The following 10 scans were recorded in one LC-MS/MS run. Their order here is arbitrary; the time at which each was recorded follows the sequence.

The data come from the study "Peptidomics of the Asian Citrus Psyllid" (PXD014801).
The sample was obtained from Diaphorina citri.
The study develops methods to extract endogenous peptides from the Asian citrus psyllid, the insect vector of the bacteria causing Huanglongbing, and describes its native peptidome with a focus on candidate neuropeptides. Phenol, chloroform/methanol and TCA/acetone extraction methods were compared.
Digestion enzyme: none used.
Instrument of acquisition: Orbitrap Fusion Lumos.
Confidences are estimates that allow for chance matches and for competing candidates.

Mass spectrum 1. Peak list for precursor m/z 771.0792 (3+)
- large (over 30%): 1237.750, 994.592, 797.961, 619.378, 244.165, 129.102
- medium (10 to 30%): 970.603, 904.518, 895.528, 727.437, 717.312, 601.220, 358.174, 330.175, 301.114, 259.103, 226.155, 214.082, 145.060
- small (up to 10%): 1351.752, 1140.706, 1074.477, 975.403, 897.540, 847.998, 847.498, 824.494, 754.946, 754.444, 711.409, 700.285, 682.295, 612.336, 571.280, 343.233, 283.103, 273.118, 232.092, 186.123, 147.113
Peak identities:
- y1, 147.113
- y2, 244.165
- y3, 343.233
- y9, 970.603
- y11, 1140.706
- y12, 1237.750
- y12^2, 619.378
- y15^2, 754.444
- y16^2, 797.961
- y17^2, 847.498
- y18^2, 904.518
- b2, 145.060
- b3, 232.092
- b8, 717.312
- b11, 975.403
- b12, 1074.477
- y1-18, 129.102
- y2-18, 226.155
- b3-18, 214.082
- b4-18, 301.114
- b7-17, 601.220
- b8-17, 700.285
- internal SGN, 259.103
- internal SGQ, 273.118
- internal NVSG, 358.174
- internal PGLSEK, 612.336
- y15^2+i, 754.946
- y17^2+i, 847.998
Possible sequences: {"SGSSGQNVSGNVPGLSEKVLAVPK": "confident"}
Elution time: 34.9 minutes

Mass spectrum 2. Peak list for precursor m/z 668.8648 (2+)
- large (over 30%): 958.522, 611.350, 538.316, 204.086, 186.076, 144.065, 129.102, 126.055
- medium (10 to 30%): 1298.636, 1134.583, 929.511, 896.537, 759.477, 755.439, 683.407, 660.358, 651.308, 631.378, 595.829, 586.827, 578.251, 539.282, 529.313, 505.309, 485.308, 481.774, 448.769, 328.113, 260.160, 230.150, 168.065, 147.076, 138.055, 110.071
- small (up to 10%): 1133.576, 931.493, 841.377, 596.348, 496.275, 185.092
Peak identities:
- y1, 147.076
- y2, 260.160
- y6, 631.378
- y7, 759.477
- y8, 896.537
- y8^2, 448.769
- y9^2, 505.309
- y11^2, 611.350
- b3, 328.113
- b5, 578.251
- b10^2, 539.282
- b11^2, 595.829
- b11-18^2, 586.827
- a2, 185.092
- precursor-17^2, 660.358
- imm H, 110.071
Possible sequences: {"DPDLHKAATKIQ": "confident"}
Elution time: 20.0 minutes

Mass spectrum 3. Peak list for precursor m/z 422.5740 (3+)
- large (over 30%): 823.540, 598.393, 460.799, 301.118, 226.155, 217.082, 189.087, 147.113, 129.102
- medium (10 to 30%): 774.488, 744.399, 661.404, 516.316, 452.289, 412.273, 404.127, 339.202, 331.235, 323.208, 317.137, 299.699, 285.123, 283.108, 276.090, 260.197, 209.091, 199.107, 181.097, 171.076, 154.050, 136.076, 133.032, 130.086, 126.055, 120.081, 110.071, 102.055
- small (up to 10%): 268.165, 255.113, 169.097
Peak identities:
- y1, 147.113
- y2, 260.197
- y3, 331.235
- y6, 598.393
- y6^2, 299.699
- y8, 823.540
- y8^2, 412.273
- y9^2, 460.799
- b2, 217.082
- y1-18, 129.102
- y1-17, 130.086
- y9-17^2, 452.289
- y10-18^2, 516.316
- a2, 189.087
- internal PA, 169.097
- internal PK, 226.155
- internal PAV, 268.165
- internal PPK, 323.208
- internal PAVA, 339.202
- imm E, 102.055
Possible sequences: {"SEEPPKPAVALK": "confident"}
Elution time: 23.7 minutes

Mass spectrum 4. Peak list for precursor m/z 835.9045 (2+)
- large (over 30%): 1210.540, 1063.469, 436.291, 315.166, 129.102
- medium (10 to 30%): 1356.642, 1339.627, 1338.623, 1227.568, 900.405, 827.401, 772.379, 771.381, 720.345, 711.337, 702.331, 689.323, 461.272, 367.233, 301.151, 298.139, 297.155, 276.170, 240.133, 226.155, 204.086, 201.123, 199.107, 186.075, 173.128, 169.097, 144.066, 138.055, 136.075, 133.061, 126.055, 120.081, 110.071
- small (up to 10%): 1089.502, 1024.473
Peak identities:
- y1, 133.061
- y4, 461.272
- y12, 1356.642
- b3, 315.166
- b9, 900.405
- b10, 1063.469
- b11, 1210.540
- b12, 1338.623
- b13^2, 720.345
- y12-17, 1339.627
- b3-18, 297.155
- b3-17, 298.139
- b13-18^2, 711.337
- internal TV-28, 173.128
- internal TV, 201.123
- internal FK, 276.170
- imm F, 120.081
- imm Y, 136.075
Possible sequences: {"KADPSGSQEYFKTVN": "confident"}
Elution time: 23.9 minutes

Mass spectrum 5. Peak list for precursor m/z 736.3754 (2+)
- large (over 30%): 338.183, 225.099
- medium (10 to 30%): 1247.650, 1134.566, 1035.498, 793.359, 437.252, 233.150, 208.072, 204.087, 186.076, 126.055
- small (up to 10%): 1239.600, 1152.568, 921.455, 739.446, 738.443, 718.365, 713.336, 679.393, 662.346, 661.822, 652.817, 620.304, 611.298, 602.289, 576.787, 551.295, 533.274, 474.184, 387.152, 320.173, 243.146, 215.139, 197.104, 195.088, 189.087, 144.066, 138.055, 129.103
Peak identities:
- y2, 233.150
- y8, 793.359
- y9, 921.455
- y10, 1035.498
- y11, 1134.566
- y12, 1247.650
- b2, 225.099
- b3, 338.183
- b4, 437.252
- b5, 551.295
- b6, 679.393
- b10^2, 533.274
- b11, 1152.568
- b11^2, 576.787
- b12, 1239.600
- b12^2, 620.304
- y2-18, 215.139
- b3-18, 320.173
- b12-18^2, 611.298
- b13-18^2, 661.822
- a2, 197.104
- internal ST, 189.087
- internal NK, 243.146
- internal PSSD, 387.152
- internal PSSDS, 474.184
Possible sequences: {"SHLVNKPSSDSSTL": "confident"}
Elution time: 20.7 minutes

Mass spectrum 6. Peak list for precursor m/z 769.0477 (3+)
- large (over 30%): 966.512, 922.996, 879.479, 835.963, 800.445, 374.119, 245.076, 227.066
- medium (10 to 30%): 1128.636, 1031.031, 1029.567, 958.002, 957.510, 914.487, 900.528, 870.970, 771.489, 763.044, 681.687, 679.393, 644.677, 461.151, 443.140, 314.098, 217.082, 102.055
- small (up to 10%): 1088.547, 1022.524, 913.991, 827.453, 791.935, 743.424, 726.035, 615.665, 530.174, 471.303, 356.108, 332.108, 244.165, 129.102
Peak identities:
- y2, 244.165
- y4, 471.303
- y7, 771.489
- y8, 900.528
- y9, 1029.567
- y10, 1128.636
- y12^2, 679.393
- y13^2, 743.424
- y14^2, 800.445
- y15^2, 835.963
- y16^2, 879.479
- y17^2, 922.996
- y18^2, 966.512
- y18^3, 644.677
- y19^2, 1031.031
- y20^2, 1088.547
- y20^3, 726.035
- b2, 245.076
- b3, 374.119
- b4, 461.151
- y1-18, 129.102
- y14-17^2, 791.935
- y15-17^2, 827.453
- y16-17^2, 870.970
- y17-18^2, 913.991
- y17-17^2, 914.487
- y18-18^2, 957.510
- y18-17^2, 958.002
- y19-17^2, 1022.524
- b2-18, 227.066
- b3-18, 356.108
- b4-18, 443.140
- b5-18, 530.174
- a1, 102.055
- a2, 217.082
- precursor-18^3, 763.044
- internal DES-18, 314.098
- internal DES, 332.108
Possible sequences: {"(+42.01)-SDESSSANQTKVEETAKRAPK": "confident"}
Elution time: 18.3 minutes

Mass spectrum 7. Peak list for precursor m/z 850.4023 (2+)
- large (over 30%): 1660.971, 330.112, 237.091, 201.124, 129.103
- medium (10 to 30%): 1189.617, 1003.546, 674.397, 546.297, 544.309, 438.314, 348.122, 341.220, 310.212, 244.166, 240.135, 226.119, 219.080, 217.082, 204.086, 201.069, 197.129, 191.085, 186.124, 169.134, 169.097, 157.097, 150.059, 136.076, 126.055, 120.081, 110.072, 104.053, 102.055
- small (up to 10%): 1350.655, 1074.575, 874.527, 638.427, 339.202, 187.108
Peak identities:
- y1, 150.059
- y2, 237.091
- y5, 546.297
- y6, 674.397
- y9, 1003.546
- y11, 1189.617
- b2, 219.080
- b3, 348.122
- b2-18, 201.069
- b3-18, 330.112
- a2, 191.085
- internal PVI, 310.212
- imm E, 102.055
- imm M, 104.053
- imm Y, 136.076
Possible sequences: {"MSEYDAESLKPVISM": "confident"}
Elution time: 39.6 minutes

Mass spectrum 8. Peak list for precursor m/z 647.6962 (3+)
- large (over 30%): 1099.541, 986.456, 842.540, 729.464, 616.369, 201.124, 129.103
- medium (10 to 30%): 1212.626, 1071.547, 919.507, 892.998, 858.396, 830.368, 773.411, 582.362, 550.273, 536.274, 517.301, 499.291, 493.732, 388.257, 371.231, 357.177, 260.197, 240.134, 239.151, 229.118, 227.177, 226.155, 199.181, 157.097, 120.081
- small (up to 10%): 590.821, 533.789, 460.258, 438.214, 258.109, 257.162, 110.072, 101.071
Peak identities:
- y2, 260.197
- y3, 388.257
- y4, 517.301
- y5, 616.369
- y7, 842.540
- y15^2, 892.998
- b2, 157.097
- b8, 858.396
- b9, 986.456
- b9^2, 493.732
- b10, 1099.541
- b10^2, 550.273
- b11, 1212.626
- y3-17, 371.231
- y4-18, 499.291
- a2, 129.103
- a10, 1071.547
- internal IL-28, 199.181
- internal VE-28, 201.124
- internal IL, 227.177
- internal VE, 229.118
- internal QK, 257.162
- internal EQ, 258.109
- internal VEQ, 357.177
- imm Q, 101.071
Possible sequences: {"GVSDRVDEQILIVEQKL": "confident"}
Elution time: 43.6 minutes

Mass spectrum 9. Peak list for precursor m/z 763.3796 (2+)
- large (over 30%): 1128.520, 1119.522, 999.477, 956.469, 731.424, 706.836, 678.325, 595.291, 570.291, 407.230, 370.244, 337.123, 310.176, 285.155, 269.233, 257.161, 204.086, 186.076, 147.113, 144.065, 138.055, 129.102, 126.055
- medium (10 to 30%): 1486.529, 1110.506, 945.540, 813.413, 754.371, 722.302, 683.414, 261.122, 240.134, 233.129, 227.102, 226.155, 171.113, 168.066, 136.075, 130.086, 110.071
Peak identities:
- y1, 147.113
- y2, 310.176
- y3, 407.230
- y4, 570.291
- y6, 813.413
- y8, 999.477
- y9, 1128.520
- y12^2, 678.325
- y13^2, 706.836
- b2, 171.113
- b4, 285.155
- b10, 956.469
- b11, 1119.522
- y1-18, 129.102
- y1-17, 130.086
- y9-18, 1110.506
- a4, 257.161
- precursor-18^2, 754.371
- internal YP-28, 233.129
- internal YP, 261.122
- imm Y, 136.075
Possible sequences: {"LGGGLEGEKDYPYK": "confident"}
Elution time: 24.2 minutes

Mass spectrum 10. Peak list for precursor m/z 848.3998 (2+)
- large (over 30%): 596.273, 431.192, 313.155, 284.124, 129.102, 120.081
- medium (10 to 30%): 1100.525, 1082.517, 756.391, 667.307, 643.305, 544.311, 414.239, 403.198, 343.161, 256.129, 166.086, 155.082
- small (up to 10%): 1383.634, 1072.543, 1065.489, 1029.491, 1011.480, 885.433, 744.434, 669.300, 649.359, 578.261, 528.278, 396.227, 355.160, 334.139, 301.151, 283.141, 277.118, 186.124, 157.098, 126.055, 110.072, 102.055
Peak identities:
- y1, 166.086
- y2, 313.155
- y5, 596.273
- y6, 667.307
- b3, 301.151
- b4, 414.239
- b5, 528.278
- b6, 643.305
- b7, 756.391
- b8, 885.433
- b10, 1029.491
- b11, 1100.525
- b14, 1383.634
- y5-18, 578.261
- b3-18, 283.141
- b3-17, 284.124
- b4-18, 396.227
- b10-18, 1011.480
- b11-18, 1082.517
- internal PG, 155.082
- internal GK, 186.124
- internal SAP, 256.129
- internal EF, 277.118
- internal GEF, 334.139
- internal IND, 343.161
- internal APGE, 355.160
- internal PGEF, 431.192
- imm E, 102.055
- imm F, 120.081
Possible sequences: {"DGKINDLEGSAPGEFF": "confident"}
Elution time: 40.0 minutes